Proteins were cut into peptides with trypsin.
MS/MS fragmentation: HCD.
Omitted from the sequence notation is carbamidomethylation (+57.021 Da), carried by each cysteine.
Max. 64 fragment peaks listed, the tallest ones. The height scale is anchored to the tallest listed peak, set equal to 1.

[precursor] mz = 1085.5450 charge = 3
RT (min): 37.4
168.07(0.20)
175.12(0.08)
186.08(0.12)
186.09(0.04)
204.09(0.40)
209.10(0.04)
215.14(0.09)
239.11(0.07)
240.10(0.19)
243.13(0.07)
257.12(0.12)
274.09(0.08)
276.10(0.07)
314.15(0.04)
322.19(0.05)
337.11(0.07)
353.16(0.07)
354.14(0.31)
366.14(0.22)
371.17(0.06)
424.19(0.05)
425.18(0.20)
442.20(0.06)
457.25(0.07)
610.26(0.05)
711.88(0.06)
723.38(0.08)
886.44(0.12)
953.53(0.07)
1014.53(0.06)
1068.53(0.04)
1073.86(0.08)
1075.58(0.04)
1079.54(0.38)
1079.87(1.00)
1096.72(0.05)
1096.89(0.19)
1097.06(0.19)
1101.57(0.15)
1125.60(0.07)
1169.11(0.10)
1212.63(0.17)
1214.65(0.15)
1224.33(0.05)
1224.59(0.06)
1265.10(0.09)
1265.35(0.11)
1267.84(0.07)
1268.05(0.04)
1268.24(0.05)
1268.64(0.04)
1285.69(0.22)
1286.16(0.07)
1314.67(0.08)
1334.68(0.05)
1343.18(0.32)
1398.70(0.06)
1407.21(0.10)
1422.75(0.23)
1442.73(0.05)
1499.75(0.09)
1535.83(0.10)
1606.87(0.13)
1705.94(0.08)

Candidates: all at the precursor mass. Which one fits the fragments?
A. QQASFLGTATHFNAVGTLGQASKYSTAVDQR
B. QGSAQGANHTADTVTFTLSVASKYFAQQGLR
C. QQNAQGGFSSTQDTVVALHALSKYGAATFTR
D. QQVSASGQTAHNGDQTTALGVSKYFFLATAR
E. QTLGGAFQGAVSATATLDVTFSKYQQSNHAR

C: QQNAQGGFSSTQDTVVALHALSKYGAATFTR.

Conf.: 0.99
Peak assignments: 1079.87 [precursor-NH3^3], 1079.54 [precursor-H2O^3], 1343.18 [y26^2], 354.14 [b3-NH3], 1422.75 [y13], 1285.69 [y12], 425.18 [b4-NH3], 240.10 [b2-NH3], 1212.63 [y23^2], 1214.65 [y11], 1101.57 [y10], 1606.87 [y15], 886.44 [y8], 257.12 [b2], 1535.83 [y14], 1407.21 [y27^2], 1169.11 [y22^2], 1499.75 [y29^2], 1705.94 [y16], 1314.67 [y25^2], 723.38 [y7], 175.12 [y1], 1286.16 [y24^2], 953.53 [y18^2], 1125.60 [y21^2], 353.16 [b3-H2O], 239.11 [b2-H2O], 1398.70 [y27-NH3^2], 371.17 [b3], 442.20 [b4], 1014.53 [y9], 711.88 [y13^2], 424.19 [b4-H2O], 610.26 [b6-NH3], 322.19 [int(ALH)], 1442.73 [y28^2], 1334.68 [y26-NH3^2], 1068.53 [b21-H2O^2], 314.15 [int(QNA)], 186.09 [int(NA)], 209.10 [int(HA)]